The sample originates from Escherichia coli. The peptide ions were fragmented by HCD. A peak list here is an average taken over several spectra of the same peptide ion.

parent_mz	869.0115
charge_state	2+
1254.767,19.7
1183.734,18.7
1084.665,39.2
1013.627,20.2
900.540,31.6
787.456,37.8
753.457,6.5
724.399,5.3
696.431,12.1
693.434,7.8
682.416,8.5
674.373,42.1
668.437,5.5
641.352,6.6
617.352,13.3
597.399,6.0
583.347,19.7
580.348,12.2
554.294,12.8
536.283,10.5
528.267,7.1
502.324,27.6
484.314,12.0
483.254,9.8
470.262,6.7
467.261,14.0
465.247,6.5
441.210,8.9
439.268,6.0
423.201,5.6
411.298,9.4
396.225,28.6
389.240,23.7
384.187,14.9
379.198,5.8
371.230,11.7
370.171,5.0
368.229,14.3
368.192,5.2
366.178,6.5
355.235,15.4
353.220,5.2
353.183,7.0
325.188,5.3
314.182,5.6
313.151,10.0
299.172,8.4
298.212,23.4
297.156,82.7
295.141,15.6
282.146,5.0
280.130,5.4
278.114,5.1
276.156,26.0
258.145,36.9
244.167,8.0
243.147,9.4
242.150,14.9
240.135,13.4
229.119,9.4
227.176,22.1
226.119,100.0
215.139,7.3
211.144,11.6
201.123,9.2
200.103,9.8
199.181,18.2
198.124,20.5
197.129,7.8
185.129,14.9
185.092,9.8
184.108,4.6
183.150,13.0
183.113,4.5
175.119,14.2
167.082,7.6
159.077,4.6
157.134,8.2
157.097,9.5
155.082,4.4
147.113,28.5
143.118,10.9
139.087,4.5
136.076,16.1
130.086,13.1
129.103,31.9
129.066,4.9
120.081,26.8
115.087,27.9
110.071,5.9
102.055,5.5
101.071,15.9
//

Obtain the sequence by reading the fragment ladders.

The precursor at m/z 869.0115, charge 2+, has a neutral mass of 1736.008 Da.

y series, read from the C-terminus, beginning at water plus a proton (19.018):
y1 147.113: +128.095 = K
y2 276.156: +129.043 = E
y3 389.240: +113.084 = L/I
y4 502.324: +113.084 = L/I
y5 617.352: +115.028 = D
y6 674.373: +57.021 = G
y7 787.456: +113.083 = L/I
y8 900.540: +113.084 = L/I
y9 1013.627: +113.087 = L/I
y10 1084.665: +71.038 = A
y11 1183.734: +99.069 = V
y12 1254.767: +71.033 = A
Last y -> MH+ (whole peptide): 482.25 = unidentified residues

From the N-terminus, the b series, with one proton (1.007) as its origin:
b 258.145: +257.138 = a gap that could be E + K, or R + T
b 483.254: +225.109 = a gap that could be P + Q
b 554.294: +71.040 = A
b 724.399: +170.105 = a gap that could be A + V, or G + L/I

So far the sequence reads {257.138}{225.109}AVALLLGDLLEK, with masses in place of the unread parts. Leu and Ile weigh the same, so both are written L.

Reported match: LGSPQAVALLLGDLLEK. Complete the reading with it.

The gap of 257.138 is LGS, calculated 257.138.
The gap of 225.109 is PQ, calculated 225.111.
Whole peptide: calculated 1736.008 Da, measured 1736.008.

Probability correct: 0.99
Peak assignments: 101.07 = imm(Q), 102.06 = imm(E), 129.10 = y1-H2O, 130.09 = y1-NH3, 143.12 = a2, 147.11 = y1, 240.14 = b3-H2O, 242.15 = int(AVA), 258.15 = b3, 276.16 = y2, 295.14 = int(SPQ-H2O), 297.16 = int(PQA), 298.21 = int(ALL), 299.17 = int(QAV), 313.15 = int(SPQ), 355.24 = int(AVAL), 370.17 = int(GSPQ), 371.23 = y3-H2O, 384.19 = int(SPQA), 389.24 = y3, 396.23 = int(PQAV), 411.30 = int(ALLL), 465.25 = b5-H2O, 467.26 = int(PQAVA), 483.25 = b5, 484.31 = y4-H2O, 502.32 = y4, 536.28 = b6-H2O, 554.29 = b6, 580.35 = int(PQAVAL), 617.35 = y5, 674.37 = y6, 724.40 = b8, 787.46 = y7, 900.54 = y8, 1013.63 = y9, 1084.67 = y10, 1183.73 = y11, 1254.77 = y12